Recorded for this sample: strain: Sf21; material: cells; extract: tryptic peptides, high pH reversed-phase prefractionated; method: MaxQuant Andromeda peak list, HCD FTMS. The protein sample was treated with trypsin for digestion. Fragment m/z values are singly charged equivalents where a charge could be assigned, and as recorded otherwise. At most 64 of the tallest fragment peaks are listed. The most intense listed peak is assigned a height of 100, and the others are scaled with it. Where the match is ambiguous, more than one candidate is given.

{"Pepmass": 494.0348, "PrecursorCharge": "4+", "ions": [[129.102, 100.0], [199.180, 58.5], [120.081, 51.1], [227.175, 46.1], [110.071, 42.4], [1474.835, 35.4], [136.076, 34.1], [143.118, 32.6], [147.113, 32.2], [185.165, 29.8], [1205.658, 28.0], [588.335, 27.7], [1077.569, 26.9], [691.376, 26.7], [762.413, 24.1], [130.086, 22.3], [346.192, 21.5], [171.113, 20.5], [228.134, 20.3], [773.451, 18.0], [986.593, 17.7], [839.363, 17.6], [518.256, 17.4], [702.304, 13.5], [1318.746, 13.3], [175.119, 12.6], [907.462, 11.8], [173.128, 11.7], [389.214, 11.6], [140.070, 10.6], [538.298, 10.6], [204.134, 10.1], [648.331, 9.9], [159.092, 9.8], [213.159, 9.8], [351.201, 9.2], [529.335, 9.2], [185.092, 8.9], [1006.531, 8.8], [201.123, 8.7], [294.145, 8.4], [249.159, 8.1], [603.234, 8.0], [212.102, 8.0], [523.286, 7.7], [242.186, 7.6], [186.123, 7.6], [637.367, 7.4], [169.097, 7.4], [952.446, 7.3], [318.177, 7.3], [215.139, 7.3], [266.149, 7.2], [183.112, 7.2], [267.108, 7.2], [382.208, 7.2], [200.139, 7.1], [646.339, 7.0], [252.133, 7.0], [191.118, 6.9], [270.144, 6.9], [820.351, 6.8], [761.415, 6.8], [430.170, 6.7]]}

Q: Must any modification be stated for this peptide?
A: The answer is no.

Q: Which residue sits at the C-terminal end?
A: Lysine, symbol K.

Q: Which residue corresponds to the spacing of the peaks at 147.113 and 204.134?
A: gap=57.021; residue=glycine (G); residue mass=57.021

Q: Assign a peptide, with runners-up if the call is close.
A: QTVAVGVIKAVNFKEAGGGK
Reliability: 99%

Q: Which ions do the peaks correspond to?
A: imm. F (120.08), y(1)-H2O (129.10), y(1)-NH3 (130.09), y(1) (147.11), y(2)-H2O (186.12), y(2) (204.13), b(2)-H2O (212.10), internal-AVG (228.13), y(4) (318.18), b(4)-H2O (382.21), y(5) (389.21), y(6) (518.26), b(6)-H2O (538.30), b(7)-H2O (637.37), y(9) (907.46), y(10) (1006.53), y(11) (1077.57), y(12) (1205.66), y(13) (1318.75), y(15) (1474.84)